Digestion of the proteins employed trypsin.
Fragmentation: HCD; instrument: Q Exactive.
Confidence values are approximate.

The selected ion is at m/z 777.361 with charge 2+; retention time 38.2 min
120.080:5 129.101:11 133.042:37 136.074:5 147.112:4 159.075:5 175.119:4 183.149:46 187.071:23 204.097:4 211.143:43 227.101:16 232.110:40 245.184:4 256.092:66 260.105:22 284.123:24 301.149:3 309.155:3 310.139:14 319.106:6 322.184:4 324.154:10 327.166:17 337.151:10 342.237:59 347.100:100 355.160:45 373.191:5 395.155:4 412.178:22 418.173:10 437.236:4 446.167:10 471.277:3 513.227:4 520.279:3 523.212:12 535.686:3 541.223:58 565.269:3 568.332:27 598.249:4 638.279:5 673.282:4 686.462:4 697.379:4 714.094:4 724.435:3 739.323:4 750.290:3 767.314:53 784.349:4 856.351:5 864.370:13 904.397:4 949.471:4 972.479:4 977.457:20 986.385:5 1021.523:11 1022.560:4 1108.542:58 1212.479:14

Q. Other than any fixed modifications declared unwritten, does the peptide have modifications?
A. Yes. Modification(s): carbamidomethylation on C3.

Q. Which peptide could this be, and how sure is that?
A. GEC(cam)VPGEQEPEPIL
Posterior probability: 99%

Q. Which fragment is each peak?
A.
133.042: C(cam) immonium
159.075: a2
187.071: b2
245.184: y2
284.123: internal-PGE
319.106: a3
324.154: internal-PEP
337.151: internal-QEP-H2O
342.237: y3
347.100: b3
355.160: internal-QEP
412.178: internal-PGEQ
418.173: a4
437.236: internal-PEPI
446.167: b4
471.277: y4
541.223: internal-PGEQE
568.332: y5
638.279: internal-PGEQEP
697.379: y6
986.385: b9
1108.542: y10
1212.479: b11

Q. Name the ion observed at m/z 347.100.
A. m/z 347.100 is due to b3, that is, the first 3 residues (GEC), charge 1+.

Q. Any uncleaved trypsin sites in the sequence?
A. Zero missed sites.

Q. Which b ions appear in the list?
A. b2, b3, b4, b9 and b11.